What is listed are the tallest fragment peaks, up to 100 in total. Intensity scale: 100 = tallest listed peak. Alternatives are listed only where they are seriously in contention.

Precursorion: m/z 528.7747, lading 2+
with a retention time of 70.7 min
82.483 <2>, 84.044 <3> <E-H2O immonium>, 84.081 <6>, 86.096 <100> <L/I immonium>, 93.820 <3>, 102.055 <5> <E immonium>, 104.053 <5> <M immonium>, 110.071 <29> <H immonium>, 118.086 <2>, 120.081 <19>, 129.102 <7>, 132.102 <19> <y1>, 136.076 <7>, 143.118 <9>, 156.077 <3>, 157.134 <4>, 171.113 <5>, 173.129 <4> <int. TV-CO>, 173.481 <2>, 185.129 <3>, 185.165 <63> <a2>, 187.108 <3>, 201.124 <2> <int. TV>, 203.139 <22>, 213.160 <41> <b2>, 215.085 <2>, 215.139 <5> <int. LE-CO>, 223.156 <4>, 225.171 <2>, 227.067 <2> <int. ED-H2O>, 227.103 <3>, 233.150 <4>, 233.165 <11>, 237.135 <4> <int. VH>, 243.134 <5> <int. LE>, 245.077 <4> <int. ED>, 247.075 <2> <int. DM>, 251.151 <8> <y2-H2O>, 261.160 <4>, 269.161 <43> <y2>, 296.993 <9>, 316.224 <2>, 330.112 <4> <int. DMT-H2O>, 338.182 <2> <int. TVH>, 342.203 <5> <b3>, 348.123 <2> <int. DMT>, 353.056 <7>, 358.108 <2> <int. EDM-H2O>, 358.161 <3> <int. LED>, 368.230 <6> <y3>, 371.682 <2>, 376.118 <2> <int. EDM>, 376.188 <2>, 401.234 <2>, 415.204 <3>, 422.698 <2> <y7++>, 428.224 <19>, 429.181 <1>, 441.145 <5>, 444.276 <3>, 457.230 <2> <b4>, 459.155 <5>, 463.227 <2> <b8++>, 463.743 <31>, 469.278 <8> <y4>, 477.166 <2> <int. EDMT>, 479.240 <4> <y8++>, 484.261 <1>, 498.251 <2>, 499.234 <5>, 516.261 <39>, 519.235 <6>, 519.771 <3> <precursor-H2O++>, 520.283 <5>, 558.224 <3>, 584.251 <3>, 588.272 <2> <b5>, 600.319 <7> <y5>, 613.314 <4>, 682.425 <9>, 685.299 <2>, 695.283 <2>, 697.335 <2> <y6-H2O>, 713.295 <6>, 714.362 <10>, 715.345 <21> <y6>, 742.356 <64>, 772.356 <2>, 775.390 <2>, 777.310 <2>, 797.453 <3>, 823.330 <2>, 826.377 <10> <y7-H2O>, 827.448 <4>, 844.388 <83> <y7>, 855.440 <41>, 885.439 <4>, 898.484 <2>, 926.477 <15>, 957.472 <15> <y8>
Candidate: VLEDMTVHL
Estimated confidence: 99%
Mods: none; Chemical formula: C46H77N11O15S; Theoretical neutral mass: 1055.5321 Da; Precursor error: +2.6 ppm; Bonds covered: 8 of 8; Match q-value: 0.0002; Protein match: E3 ubiquitin-protein ligase HECTD3 (HECTD3, Q5T447); Position in protein: 338-346; Species: Homo sapiens; Residues the ladder does not order: none
Another precursor seems to contribute: RIMDPEIAL/2 at m/z 529.29, with y2 (203.14), y3 (316.22), b3 (401.23), b4 (516.26), b5 (613.31), b6 (742.36), b7 (855.44), b8 (926.48)

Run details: Sample: Homo sapiens. Digestion: none; peptides measured without protease treatment. Which instrument and fragmentation? Orbitrap Fusion and HCD.